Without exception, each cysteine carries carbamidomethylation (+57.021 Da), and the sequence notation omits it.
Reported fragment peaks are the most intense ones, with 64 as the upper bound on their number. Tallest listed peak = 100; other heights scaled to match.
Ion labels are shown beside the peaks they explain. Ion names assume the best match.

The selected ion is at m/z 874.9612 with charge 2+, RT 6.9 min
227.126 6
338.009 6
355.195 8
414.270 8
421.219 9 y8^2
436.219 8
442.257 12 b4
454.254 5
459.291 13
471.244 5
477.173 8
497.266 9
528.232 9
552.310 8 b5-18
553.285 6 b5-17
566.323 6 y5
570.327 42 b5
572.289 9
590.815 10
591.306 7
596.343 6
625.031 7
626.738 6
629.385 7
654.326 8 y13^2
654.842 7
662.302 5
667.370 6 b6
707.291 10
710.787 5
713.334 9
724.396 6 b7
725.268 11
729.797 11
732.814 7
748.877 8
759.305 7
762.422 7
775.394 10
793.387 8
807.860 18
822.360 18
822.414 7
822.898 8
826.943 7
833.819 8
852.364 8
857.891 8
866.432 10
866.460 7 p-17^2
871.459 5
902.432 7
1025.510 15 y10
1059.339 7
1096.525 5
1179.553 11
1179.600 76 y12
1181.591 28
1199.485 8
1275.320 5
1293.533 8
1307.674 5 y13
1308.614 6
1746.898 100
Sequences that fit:
* VTIQQPGPSSTSPQPPK | 90%
Modifications: none
Mass error: -1.5 ppm
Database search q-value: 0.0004
Source protein: Axonemal dynein light intermediate polypeptide 1 (Dnali1, Q8BVN8)

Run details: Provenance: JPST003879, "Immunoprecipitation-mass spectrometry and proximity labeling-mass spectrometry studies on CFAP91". This sample is of Mus musculus origin. Protease used: trypsin.